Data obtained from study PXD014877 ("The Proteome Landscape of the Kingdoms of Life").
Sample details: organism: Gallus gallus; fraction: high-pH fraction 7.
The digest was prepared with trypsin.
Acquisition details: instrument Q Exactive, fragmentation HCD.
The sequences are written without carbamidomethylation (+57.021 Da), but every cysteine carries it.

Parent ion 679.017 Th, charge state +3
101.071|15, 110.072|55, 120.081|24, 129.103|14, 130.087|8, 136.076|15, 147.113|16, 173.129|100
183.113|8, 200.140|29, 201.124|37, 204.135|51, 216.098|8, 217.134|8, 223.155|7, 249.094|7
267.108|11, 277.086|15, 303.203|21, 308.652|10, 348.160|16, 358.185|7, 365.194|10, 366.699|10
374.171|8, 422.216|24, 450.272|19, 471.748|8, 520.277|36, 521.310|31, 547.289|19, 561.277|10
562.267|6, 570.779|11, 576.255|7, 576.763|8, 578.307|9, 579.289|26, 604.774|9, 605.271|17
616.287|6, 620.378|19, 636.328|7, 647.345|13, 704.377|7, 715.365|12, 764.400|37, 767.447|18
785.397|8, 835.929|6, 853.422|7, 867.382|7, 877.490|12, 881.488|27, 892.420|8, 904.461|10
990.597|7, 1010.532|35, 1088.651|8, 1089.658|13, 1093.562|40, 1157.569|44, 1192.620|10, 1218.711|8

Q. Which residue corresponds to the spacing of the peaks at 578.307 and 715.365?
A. The step is 137.058; histidine (H) has residue mass 137.059 and matches it.

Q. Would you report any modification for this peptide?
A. None to report.

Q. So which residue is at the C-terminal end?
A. Residue: lysine (K).

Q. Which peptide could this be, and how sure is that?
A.
* NIHAAAHQVSELPFPFEK [confident]

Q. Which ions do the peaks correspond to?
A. imm Q at 101.071, imm H at 110.072, imm F at 120.081, y1-18 at 129.103, y1-17 at 130.087, y1 at 147.113, a2 at 200.140, b7^2 at 358.185, b3 at 365.194, int. PFE at 374.171, b8^2 at 422.216, b9^2 at 471.748, y4 at 520.277, y9^2 at 547.289, b6-17 at 561.277, b11-18^2 at 570.779, b6 at 578.307, b12^2 at 636.328, b7 at 715.365, y6 at 764.400, y15^2 at 835.929, y7 at 877.490, y16^2 at 904.461, y9 at 1093.562, y10 at 1192.620
Likely interfering peptide: TVM[Oxidation]ENFVAFVGK [z=2] - b2 at 201.124, y2 at 204.135, y3 at 303.203, b3 at 348.160, y4 at 450.272, y5 at 521.310, y6 at 620.378, y7 at 767.447, y8 at 881.488, y9 at 1010.532, y10 at 1157.569